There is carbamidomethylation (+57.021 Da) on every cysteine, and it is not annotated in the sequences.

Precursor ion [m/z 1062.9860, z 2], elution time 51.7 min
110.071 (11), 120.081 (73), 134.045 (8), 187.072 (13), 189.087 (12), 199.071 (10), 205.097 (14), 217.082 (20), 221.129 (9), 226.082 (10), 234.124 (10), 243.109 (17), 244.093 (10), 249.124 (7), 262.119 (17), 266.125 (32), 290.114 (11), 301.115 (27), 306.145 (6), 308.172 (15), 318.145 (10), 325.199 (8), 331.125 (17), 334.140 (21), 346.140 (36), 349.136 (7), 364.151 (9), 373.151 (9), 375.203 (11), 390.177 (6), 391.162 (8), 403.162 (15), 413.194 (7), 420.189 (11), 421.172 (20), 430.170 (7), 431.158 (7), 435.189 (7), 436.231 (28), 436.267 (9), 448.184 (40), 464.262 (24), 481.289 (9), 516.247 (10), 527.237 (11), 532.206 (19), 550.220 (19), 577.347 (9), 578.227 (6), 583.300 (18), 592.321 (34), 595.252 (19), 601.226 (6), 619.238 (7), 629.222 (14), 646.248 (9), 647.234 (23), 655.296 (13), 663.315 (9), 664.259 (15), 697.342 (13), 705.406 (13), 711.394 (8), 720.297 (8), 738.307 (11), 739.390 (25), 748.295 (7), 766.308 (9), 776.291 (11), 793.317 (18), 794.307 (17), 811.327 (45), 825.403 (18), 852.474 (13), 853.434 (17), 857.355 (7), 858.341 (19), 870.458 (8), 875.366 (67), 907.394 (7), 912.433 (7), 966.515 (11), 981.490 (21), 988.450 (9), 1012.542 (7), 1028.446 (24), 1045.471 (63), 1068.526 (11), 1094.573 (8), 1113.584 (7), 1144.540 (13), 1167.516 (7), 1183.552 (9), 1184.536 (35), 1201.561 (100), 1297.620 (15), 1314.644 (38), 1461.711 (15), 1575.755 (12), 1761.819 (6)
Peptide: DTFGENFIGVGIHQFNQSD
Match confidence: 0.99
Other contenders: none
Elemental formula: C94H133N25O32 | Calculated monoisotopic mass: 2123.9548 Da | Error: +1.2 ppm | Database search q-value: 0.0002 | Neutral mass: 2123.957 Da
Identified fragments:
134.045	y1 +D
349.136	y3 +QS
738.307	y6 +QFN
875.366	y7 +H
988.450	y8 +I
1045.471	y9 +G
1144.540	y10 +V
1201.561	y11 +G
1314.644	y12 +I
1461.711	y13 +F
1575.755	y14 +N
1761.819	y16 +GE
217.082	b2 +DT
364.151	b3 +F
421.172	b4 +G
550.220	b5 +E
664.259	b6 +N
811.327	b7 +F
331.125	y3-H2O
720.297	y6-H2O
857.355	y7-H2O
858.341	y7-NH3
1028.446	y9-NH3
1183.552	y11-H2O
1184.536	y11-NH3
1297.620	y12-NH3
199.071	b2-H2O
346.140	b3-H2O
403.162	b4-H2O
532.206	b5-H2O
646.248	b6-H2O
647.234	b6-NH3
793.317	b7-H2O
794.307	b7-NH3
189.087	a2
187.072	internal GE
205.097	internal FG
221.129	internal TF-CO
226.082	internal EN-H2O
234.124	internal NF-CO
243.109	internal NQ
244.093	internal EN
249.124	internal TF
262.119	internal NF
266.125	internal HQ
301.115	internal GEN
306.145	internal TFG
308.172	internal GIH
334.140	internal FGE
373.151	internal ENF-H2O
375.203	internal NFI
390.177	internal QFN
391.162	internal ENF
413.194	internal HQF
435.189	internal TFGE
436.231	internal GIHQ
448.184	internal FGEN
527.237	internal HQFN
110.071	imm(H)
120.081	imm(F)

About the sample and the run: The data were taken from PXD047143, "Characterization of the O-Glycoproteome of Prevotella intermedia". The sample material stems from Prevotella intermedia ATCC 25611 = DSM 20706. Sample conditions: strain: ATCC 25611. Proteins were proteolysed with trypsin. MS/MS acquired on Orbitrap Fusion Lumos.